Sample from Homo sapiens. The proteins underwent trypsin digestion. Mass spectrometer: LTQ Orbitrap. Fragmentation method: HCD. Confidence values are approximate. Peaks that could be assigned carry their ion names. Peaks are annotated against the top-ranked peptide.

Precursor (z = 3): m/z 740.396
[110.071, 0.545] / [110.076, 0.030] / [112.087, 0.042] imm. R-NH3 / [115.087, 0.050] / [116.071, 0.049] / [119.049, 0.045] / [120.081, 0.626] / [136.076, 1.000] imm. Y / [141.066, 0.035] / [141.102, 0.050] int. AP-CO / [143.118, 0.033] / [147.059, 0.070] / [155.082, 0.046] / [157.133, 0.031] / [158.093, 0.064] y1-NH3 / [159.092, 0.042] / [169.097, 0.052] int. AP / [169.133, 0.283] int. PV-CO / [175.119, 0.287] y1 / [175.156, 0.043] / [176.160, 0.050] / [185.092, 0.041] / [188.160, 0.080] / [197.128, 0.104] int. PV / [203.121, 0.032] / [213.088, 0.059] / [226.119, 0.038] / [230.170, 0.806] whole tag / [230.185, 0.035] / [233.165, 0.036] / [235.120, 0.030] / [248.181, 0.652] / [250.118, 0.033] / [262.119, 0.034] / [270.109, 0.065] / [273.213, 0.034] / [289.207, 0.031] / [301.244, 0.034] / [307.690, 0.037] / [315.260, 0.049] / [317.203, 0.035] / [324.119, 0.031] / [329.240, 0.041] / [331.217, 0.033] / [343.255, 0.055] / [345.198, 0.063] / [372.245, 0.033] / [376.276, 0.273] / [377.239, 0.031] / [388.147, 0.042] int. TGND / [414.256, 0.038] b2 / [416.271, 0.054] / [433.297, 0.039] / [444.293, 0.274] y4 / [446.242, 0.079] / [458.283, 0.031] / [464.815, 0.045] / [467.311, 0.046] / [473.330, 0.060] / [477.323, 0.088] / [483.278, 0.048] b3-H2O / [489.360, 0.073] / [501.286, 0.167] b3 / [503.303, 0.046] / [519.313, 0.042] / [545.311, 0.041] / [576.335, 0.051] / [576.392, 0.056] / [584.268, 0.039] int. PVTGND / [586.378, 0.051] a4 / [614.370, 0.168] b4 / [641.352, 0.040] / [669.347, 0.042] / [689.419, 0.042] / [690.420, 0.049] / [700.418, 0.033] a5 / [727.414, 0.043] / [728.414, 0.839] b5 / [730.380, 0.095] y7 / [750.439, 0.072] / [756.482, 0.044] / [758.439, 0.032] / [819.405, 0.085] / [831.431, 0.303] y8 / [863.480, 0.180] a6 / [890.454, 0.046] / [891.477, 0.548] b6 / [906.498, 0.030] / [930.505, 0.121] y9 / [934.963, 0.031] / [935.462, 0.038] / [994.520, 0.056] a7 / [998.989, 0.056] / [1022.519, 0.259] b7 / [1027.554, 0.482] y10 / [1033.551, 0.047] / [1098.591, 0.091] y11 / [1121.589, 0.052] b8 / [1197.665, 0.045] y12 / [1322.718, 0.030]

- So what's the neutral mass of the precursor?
  2218.166 Da, the result of (m/z minus 1.00728) times 3.

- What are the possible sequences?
  (tmt)-PSSINYMVAPVTGNDVGIR (99%)

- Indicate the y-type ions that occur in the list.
  y1, y4, y7, y8, y9, y10, y11 and y12.

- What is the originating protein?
  Syntenin-1 (SDCBP, O00560), residues 86 to 104.